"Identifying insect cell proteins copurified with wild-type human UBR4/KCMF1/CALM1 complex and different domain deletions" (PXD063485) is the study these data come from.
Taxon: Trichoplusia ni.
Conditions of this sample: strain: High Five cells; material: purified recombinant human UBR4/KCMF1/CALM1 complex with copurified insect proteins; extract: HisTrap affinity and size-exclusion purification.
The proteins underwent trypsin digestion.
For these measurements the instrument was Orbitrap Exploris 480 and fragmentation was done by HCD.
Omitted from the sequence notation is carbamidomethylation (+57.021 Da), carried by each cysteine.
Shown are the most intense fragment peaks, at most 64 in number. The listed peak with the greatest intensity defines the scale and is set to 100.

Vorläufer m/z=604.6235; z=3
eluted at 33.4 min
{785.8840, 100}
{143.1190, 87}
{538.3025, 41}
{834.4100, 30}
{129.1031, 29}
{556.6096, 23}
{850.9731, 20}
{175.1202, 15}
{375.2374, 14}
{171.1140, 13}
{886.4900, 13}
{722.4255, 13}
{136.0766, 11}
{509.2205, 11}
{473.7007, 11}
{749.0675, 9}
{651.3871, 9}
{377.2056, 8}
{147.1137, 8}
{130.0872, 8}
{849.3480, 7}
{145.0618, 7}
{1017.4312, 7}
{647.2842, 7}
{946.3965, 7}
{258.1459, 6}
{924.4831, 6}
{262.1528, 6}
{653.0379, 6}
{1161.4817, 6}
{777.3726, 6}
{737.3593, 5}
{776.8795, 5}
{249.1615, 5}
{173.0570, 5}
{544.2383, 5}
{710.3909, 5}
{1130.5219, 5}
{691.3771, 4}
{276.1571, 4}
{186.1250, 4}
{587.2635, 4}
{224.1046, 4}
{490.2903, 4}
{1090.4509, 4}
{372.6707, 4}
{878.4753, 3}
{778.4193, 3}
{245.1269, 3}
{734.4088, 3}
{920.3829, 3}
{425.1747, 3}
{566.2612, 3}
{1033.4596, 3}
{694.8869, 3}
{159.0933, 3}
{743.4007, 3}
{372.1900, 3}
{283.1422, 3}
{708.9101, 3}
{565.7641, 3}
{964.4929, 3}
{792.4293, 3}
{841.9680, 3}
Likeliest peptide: GSPPYRDDSDAIYISR, probability 99%
PTMs: none; Elemental formula: C78H118N22O28; Precursor error: +0.0 ppm; Share of listed intensity explained: 48%; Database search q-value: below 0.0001; From protein: Protein lap4 isoform X1 (LOC113496801, A0A7E5VUW9); Observed mass: 1810.849 Da
Fragment assignments: y13++ (785.8840), y4 (538.3025), y14++ (834.4100), y14+++ (556.6096), y1 (175.1202), y3 (375.2374), y6 (722.4255), Y immonium (136.0766), y5 (651.3871), b2 (145.0618), int PYRDD (647.2842), y8 (924.4831), y2 (262.1528), b11 (1161.4817), y13-NH3++ (777.3726), y12++ (737.3593), y13-H2O++ (776.8795), b3-H2O (224.1046), b10 (1090.4509), y2-NH3 (245.1269)